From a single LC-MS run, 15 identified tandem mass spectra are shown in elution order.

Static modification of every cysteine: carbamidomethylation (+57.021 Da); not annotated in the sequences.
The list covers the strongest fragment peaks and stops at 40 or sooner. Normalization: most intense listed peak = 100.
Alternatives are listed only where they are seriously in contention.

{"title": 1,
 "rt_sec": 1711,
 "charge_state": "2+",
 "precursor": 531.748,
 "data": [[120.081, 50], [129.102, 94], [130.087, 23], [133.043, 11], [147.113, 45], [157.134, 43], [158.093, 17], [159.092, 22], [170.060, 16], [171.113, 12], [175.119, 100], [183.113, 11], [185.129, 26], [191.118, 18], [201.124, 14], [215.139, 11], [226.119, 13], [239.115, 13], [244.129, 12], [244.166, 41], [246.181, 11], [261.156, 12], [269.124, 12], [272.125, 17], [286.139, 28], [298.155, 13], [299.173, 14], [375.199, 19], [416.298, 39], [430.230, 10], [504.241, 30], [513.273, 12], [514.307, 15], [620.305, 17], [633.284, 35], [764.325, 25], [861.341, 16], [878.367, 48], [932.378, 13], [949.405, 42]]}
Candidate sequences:
1) IANMEEAER [confident]
Elemental formula: C42H71N13O17S; Bonds covered: 7 of 8; Protein match: Flagellar synthesis regulator FleN (fleN, Q73J90); Protein positions: 121-129; Protein's organism: Treponema denticola
Peak labels:
175.119: y1
878.367: y7
157.134: a2
949.405: y8
633.284: y5
504.241: y4
185.129: b2
764.325: y6
375.199: y3
158.093: y1-NH3
861.341: y7-NH3
299.173: b3
932.378: y8-NH3

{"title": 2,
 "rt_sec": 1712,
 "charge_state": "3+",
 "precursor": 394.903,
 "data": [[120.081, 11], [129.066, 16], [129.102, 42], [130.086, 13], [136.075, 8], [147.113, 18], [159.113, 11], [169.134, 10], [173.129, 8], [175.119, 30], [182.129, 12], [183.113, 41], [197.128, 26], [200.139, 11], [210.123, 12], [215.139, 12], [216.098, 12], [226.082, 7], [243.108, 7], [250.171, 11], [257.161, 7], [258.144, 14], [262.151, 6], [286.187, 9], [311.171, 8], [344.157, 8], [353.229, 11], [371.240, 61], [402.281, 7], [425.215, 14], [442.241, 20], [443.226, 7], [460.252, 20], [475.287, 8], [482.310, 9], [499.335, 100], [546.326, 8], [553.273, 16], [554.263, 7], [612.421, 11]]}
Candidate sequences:
1) QVTNQLPVRK [confident]
Elemental formula: C51H91N17O15; Bonds covered: 5 of 9; Protein match: Protease complex-associated polypeptide (prcA, F7ITJ4); Protein positions: 75-84; Protein's organism: Treponema denticola
Peak labels:
499.335: y4
129.102: y1-H2O
147.113: y1
553.273: b5-H2O
425.215: b4-H2O
130.086: y1-NH3
210.123: b2-H2O
200.139: a2
612.421: y5
353.229: int. PVR
250.171: y4^2
482.310: y4-NH3
286.187: y2-NH3
311.171: b3-H2O
344.157: int. TNQ
443.226: b4
402.281: y3

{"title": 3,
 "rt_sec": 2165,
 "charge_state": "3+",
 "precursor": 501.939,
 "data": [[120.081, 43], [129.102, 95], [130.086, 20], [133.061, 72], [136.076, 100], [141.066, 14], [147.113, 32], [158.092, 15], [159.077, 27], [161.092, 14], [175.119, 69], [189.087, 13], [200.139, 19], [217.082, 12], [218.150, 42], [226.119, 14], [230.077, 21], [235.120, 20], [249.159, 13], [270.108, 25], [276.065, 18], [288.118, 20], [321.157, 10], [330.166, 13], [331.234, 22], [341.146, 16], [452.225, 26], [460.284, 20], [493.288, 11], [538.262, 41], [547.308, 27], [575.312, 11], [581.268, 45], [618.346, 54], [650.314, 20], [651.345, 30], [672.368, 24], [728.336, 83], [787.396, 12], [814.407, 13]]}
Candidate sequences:
1) VNKETASGVASEIAK [confident]
Elemental formula: C63H110N18O24; Bonds covered: 6 of 14; Protein match: Methyl-accepting chemotaxis protein (TDE_1054, Q73NU8); Protein positions: 675-689; Protein's organism: Treponema denticola
Peak labels:
129.102: y1-H2O
618.346: y6
218.150: y2
147.113: y1
547.308: y5
331.234: y3
130.086: y1-NH3
200.139: y2-H2O
787.396: b8

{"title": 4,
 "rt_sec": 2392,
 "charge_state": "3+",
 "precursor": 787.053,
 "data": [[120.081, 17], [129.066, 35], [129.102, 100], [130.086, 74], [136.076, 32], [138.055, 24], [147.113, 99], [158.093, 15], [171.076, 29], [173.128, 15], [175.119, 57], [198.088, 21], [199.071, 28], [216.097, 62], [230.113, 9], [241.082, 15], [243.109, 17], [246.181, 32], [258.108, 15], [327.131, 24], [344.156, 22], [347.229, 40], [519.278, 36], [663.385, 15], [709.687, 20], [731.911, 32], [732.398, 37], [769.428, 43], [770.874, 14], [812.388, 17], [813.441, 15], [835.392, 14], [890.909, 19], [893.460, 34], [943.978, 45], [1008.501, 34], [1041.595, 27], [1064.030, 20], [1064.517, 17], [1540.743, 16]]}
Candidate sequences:
1) TNQETCYHQRPIVNVGDTVK [confident]
Elemental formula: C99H159N31O34S; Bonds covered: 12 of 19; Protein match: DNA-directed RNA polymerase subunit beta (rpoB, Q73JJ7); Protein positions: 714-733; Protein's organism: Treponema denticola
Peak labels:
129.102: y1-H2O
147.113: y1
130.086: y1-NH3
216.097: b2
943.978: y16^2
347.229: y3
519.278: y5
1008.501: y17^2
893.460: y15^2
136.076: imm(Y)
246.181: y2
731.911: y13^2
199.071: b2-NH3
1041.595: y10
327.131: b3-NH3
344.156: b3
198.088: b2-H2O
243.109: int. NQ
258.108: int. QE
813.441: y14^2
663.385: y12^2
230.113: int. QE-CO

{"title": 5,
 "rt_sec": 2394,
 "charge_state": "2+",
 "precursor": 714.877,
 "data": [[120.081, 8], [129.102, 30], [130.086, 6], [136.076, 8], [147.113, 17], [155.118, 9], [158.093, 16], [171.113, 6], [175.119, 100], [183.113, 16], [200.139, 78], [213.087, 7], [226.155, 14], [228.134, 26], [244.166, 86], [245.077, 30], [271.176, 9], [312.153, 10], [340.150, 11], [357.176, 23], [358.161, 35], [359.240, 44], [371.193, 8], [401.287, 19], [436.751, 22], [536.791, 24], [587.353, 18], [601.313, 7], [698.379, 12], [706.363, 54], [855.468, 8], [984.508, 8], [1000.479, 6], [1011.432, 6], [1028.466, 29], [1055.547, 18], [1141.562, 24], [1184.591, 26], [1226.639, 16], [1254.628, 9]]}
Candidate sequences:
1) NIEAEREGELIR [confident]
Elemental formula: C59H101N19O22; Bonds covered: 6 of 11; Protein match: BNR domain protein (TDE_2709, Q73J67); Protein positions: 605-616; Protein's organism: Treponema denticola
Peak labels:
175.119: y1
200.139: a2
706.363: precursor-NH3^2
1028.466: b9
1184.591: y10-NH3
228.134: b2
536.791: y9^2
357.176: b3
436.751: y7^2
401.287: y3
587.353: y5
1055.547: y9-NH3
158.093: y1-NH3
1226.639: a11
698.379: y6-H2O
340.150: b3-NH3
1254.628: b11
271.176: y2-NH3
984.508: y8-NH3
855.468: y7-NH3
601.313: y10^2
1011.432: b9-NH3

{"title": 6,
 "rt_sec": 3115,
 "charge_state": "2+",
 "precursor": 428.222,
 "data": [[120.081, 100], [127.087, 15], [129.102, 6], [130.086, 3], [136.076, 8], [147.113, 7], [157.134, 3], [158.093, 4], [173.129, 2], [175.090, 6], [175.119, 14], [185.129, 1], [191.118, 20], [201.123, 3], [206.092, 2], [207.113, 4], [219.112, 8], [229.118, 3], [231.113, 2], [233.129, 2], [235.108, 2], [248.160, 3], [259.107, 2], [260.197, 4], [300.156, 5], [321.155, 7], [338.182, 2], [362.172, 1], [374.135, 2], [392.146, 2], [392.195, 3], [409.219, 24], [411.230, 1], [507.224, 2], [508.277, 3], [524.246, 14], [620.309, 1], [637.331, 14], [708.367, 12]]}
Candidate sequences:
1) FALDAYR [confident]
Elemental formula: C40H58N10O11; Bonds covered: 6 of 6; Protein match: Pyruvate, phosphate dikinase (ppdK, Q73MK7); Protein positions: 134-140; Protein's organism: Treponema denticola
Peak labels:
120.081: imm(F)
409.219: y3
191.118: a2
175.119: y1
637.331: y5
524.246: y4
708.367: y6
136.076: imm(Y)
219.112: b2
321.155: y2-NH3
300.156: int. ALD
207.113: int. AY-CO
158.093: y1-NH3
157.134: int. AL-CO
229.118: int. LD
392.195: y3-NH3
201.123: int. LD-CO
338.182: y2
235.108: int. AY
507.224: y4-NH3
620.309: y5-NH3
185.129: int. AL

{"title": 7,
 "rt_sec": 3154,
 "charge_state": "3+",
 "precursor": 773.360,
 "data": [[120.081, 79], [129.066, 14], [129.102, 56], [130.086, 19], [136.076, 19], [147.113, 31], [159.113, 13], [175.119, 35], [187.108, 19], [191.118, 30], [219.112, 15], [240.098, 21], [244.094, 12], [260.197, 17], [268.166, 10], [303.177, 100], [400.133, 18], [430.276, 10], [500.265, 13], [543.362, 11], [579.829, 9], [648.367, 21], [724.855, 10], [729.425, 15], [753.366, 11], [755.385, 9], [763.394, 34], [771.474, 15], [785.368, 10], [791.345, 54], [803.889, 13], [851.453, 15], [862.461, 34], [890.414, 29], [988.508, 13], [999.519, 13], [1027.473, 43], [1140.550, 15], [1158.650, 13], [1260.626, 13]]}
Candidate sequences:
1) FAQDSVTGPM[Oxidation]QLHVGANMDQR [fairly confident]
Elemental formula: C96H152N30O33S2; Bonds covered: 8 of 20; Protein match: Flagellin (TDE_1475, Q73MN3); Protein positions: 140-160; Protein's organism: Treponema denticola
Peak labels:
303.177: y2
120.081: imm(F)
791.345: y7
1027.473: y9
175.119: y1
191.118: a2
890.414: y8
187.108: int. SV
219.112: b2
1140.550: y10
129.066: int. GA
159.113: int. SV-CO
244.094: int. QD
753.366: y14-CH4SO^2
785.368: y14^2

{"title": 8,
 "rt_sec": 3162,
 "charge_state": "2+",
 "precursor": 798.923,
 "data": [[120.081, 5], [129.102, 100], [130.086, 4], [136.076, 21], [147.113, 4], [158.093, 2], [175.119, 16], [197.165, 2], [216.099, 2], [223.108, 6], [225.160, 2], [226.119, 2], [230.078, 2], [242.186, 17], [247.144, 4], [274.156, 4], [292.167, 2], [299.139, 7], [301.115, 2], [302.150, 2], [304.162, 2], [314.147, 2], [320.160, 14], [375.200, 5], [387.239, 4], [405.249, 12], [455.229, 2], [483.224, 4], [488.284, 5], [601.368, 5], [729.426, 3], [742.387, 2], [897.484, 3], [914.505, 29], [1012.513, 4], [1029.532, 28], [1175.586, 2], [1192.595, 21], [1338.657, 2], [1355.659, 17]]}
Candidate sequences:
1) LKYYDNAQLLAER [confident]
Elemental formula: C72H113N19O22; Bonds covered: 11 of 12; Protein match: Cytoplasmic filament protein A (cfpA, Q73PF7); Protein positions: 390-402; Protein's organism: Treponema denticola
Peak labels:
914.505: y8
1029.532: y9
136.076: imm(Y)
1192.595: y10
1355.659: y11
242.186: b2
175.119: y1
405.249: b3
601.368: y5
488.284: y4
375.200: y3
1012.513: y9-NH3
387.239: b3-H2O
729.426: y6
897.484: y8-NH3
158.093: y1-NH3
225.160: b2-NH3
455.229: int. KYY
742.387: y12^2
304.162: y2
230.078: int. DN
292.167: int. KY
301.115: int. DNA
314.147: int. NAQ

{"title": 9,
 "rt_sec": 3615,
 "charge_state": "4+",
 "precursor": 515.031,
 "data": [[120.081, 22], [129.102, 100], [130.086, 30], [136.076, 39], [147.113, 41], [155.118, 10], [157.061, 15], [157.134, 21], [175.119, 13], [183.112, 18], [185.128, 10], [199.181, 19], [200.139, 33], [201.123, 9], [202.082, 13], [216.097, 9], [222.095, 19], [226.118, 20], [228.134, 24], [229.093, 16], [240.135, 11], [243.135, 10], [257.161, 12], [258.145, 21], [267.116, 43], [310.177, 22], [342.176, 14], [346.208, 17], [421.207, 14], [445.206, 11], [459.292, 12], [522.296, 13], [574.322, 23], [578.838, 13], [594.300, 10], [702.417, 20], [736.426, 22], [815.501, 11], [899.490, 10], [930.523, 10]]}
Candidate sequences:
1) SNKDQTNLLNNLKDIAQK [confident]
Elemental formula: C86H149N27O31; Bonds covered: 10 of 17; Protein match: Acetyl-coenzyme A carboxylase carboxyl transferase subunit alpha (accA, Q73Q55); Protein positions: 2-19; Protein's organism: Treponema denticola
Peak labels:
129.102: y1-H2O
147.113: y1
130.086: y1-NH3
574.322: y5
258.145: y2-NH3
702.417: y6
346.208: y3
342.176: int. LNN
578.838: y10^2
522.296: y9^2
202.082: b2
459.292: y4
257.161: y2-H2O
445.206: b4
815.501: y7

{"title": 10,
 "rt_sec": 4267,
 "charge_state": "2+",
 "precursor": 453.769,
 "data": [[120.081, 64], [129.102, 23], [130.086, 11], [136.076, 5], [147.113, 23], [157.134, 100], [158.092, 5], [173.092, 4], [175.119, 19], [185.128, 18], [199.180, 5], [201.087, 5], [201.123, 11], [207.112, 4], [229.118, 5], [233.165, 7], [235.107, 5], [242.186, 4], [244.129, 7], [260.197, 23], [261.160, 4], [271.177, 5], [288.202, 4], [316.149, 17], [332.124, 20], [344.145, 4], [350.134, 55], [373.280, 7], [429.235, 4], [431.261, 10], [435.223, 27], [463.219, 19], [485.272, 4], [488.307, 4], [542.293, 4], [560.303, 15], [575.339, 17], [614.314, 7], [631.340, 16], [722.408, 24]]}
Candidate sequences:
1) ALFSDIIK [confident]
Elemental formula: C43H71N9O12; Bonds covered: 6 of 7; Protein match: VWFA domain-containing protein (TDE_0841, Q73PF8); Protein positions: 192-199; Protein's organism: Treponema denticola
Peak labels:
157.134: a2
120.081: imm(F)
350.134: int. FSD
722.408: y6
129.102: y1-H2O
260.197: y2
147.113: y1
332.124: int. FSD-H2O
463.219: int. LFSD
185.128: b2
316.149: int. SDI
575.339: y5
201.123: int. DI-CO
130.086: y1-NH3
373.280: y3
233.165: int. LF-CO
235.107: int. FS
229.118: int. DI
488.307: y4
207.112: int. FS-CO
242.186: y2-H2O
261.160: int. LF
429.235: int. SDII

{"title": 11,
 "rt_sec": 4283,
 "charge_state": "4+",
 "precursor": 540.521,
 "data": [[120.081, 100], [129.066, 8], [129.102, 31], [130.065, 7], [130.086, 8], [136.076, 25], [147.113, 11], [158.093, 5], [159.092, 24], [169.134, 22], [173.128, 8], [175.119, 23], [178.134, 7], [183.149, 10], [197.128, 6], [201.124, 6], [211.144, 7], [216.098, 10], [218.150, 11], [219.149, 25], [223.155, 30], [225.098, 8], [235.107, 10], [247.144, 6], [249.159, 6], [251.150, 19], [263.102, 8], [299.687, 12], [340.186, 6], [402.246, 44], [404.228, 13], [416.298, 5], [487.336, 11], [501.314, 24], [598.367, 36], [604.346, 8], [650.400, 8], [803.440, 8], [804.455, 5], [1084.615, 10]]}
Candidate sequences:
1) VFDDSDMHKPLEFPVGLGR [fairly confident]
Elemental formula: C97H147N25O29S; Bonds covered: 6 of 18; Protein match: peptidylprolyl isomerase (TDE_2391, Q73JM6); Protein positions: 251-269; Protein's organism: Treponema denticola
Peak labels:
120.081: imm(F)
402.246: y4
598.367: y6
219.149: a2
501.314: y5
175.119: y1
169.134: int. PV-CO
299.687: y6^2
1084.615: y10
183.149: int. PL-CO
235.107: int. FD-CO
263.102: int. FD
211.144: int. PL
247.144: b2
197.128: int. PV
340.186: int. PLE
158.093: y1-NH3

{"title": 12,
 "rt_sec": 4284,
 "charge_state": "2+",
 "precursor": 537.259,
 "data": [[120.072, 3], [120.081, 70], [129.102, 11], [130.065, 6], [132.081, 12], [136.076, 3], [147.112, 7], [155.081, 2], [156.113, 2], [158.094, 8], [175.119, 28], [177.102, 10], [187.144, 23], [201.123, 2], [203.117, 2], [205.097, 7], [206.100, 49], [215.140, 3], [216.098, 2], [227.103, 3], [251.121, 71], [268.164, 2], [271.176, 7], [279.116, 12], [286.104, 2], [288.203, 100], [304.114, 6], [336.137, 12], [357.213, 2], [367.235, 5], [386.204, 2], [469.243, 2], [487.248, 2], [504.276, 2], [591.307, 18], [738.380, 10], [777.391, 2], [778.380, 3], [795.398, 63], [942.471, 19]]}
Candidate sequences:
1) MFGFSTDLR [confident]
Elemental formula: C48H72N12O14S; Bonds covered: 7 of 8; Protein match: Elongation factor G 1 (fusA1, Q73R08); Protein positions: 655-663; Protein's organism: Treponema denticola
Peak labels:
288.203: y2
251.121: a2
120.081: imm(F)
795.398: y7
175.119: y1
942.471: y8
591.307: y5
336.137: b3
279.116: b2
177.102: int. FG-CO
738.380: y6
158.094: y1-NH3
205.097: int. FG
271.176: y2-NH3
304.114: int. STD
778.380: y7-NH3
487.248: y4-NH3
504.276: y4
286.104: int. STD-H2O
386.204: y3-NH3
777.391: y7-H2O

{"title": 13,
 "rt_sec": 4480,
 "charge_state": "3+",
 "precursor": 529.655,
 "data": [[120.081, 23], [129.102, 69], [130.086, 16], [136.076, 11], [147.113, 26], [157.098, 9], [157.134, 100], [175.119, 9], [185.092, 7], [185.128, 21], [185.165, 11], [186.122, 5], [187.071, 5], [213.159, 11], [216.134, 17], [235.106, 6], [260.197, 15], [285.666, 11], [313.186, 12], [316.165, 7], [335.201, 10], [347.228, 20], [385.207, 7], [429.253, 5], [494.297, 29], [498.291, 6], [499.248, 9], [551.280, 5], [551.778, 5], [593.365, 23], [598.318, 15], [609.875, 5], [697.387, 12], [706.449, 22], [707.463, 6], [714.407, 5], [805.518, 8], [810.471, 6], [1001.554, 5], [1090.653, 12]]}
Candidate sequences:
1) ALPSKGEVVLVFSLK [confident]
Elemental formula: C75H127N17O20; Bonds covered: 10 of 14; Protein match: Lipoprotein (TDE_0325, Q73QW8); Protein positions: 29-43; Protein's organism: Treponema denticola
Peak labels:
157.134: a2
129.102: y1-H2O
494.297: y4
147.113: y1
593.365: y5
120.081: imm(F)
706.449: y6
185.128: b2
347.228: y3
216.134: int. SK
130.086: y1-NH3
598.318: int. PSKGEV
260.197: y2
313.186: int. PSK
1090.653: y10
213.159: int. VL
185.165: int. VL-CO
157.098: int. PS-CO
499.248: int. PSKGE
805.518: y7
385.207: int. GEVV
185.092: int. PS
235.106: int. FS
609.875: y11^2
187.071: int. GE
186.122: int. KG

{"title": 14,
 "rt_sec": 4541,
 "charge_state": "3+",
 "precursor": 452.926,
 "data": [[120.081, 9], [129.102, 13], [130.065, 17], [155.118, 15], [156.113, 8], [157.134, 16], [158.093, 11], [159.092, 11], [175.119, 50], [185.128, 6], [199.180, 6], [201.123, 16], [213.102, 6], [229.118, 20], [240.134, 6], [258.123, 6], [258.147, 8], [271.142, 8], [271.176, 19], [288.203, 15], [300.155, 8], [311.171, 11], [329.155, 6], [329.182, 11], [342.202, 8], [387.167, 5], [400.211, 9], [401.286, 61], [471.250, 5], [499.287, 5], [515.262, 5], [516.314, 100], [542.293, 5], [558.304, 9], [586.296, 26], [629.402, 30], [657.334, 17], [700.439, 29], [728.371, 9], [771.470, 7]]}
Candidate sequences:
1) KEAWAAAIDLLR [confident]
Elemental formula: C62H101N17O17; Bonds covered: 10 of 11; Protein match: Oligopeptide/dipeptide ABC transporter, ATP-binding protein (TDE_1068, F7IU52); Protein positions: 127-138; Protein's organism: Treponema denticola
Peak labels:
516.314: y4
401.286: y3
175.119: y1
629.402: y5
700.439: y6
586.296: b5
229.118: int. ID
271.176: y2-NH3
657.334: b6
201.123: int. ID-CO
157.134: int. AI-CO
288.203: y2
159.092: imm(W)
329.182: b3
311.171: b3-H2O
158.093: y1-NH3
558.304: a5
728.371: b7
300.155: int. AID
342.202: int. IDL
258.147: b2
771.470: y7
240.134: b2-H2O
258.123: int. AW
185.128: int. AI
387.167: int. EAW
499.287: y4-NH3
515.262: b4

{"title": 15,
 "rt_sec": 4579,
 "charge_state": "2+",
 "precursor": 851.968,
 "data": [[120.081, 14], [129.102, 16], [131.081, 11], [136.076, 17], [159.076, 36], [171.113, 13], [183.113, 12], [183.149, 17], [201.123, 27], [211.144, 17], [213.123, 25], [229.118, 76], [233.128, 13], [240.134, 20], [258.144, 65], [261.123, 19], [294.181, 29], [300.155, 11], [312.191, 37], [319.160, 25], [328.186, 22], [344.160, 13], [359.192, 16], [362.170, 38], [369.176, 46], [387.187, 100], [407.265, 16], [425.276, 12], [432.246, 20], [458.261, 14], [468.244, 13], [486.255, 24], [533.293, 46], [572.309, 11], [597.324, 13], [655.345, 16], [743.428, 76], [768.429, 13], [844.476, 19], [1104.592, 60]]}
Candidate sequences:
1) SAVEVLPYTPITIGDK [confident]
Elemental formula: C78H127N17O25; Bonds covered: 10 of 15; Protein match: Antigen, putative (TDE_2699, Q73J77); Protein positions: 510-525; Protein's organism: Treponema denticola
Peak labels:
387.187: b4
743.428: y7
229.118: int. VE
258.144: b3
1104.592: y10
533.293: y5
369.176: b4-H2O
362.170: int. PYT
312.191: int. TPI
159.076: b2
294.181: int. TPI-H2O
201.123: int. VE-CO
319.160: y3
486.255: b5
328.186: int. VEV
240.134: b3-H2O
432.246: y4
261.123: int. PY
844.476: y8
136.076: imm(Y)
211.144: int. LP
183.149: int. LP-CO
359.192: a4
129.102: y1-H2O
458.261: a5
171.113: int. AV
597.324: int. PITIGD
233.128: int. PY-CO
344.160: int. PYT-H2O
468.244: b5-H2O
425.276: int. PITI
300.155: int. AVE
131.081: a2
572.309: int. PYTPI

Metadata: The sample material stems from Treponema denticola ATCC 35405. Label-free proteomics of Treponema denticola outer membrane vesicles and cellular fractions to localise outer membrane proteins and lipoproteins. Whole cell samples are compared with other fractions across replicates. SDS-PAGE for 6 min, in-gel trypsin digestion, Orbitrap (Q Exactive) LC-MS/MS, label-free quantification with MaxQuant. Conditions of this sample: strain: ATCC 35405. Proteins were subjected to digestion with trypsin. Mass spectrometer used: Q Exactive.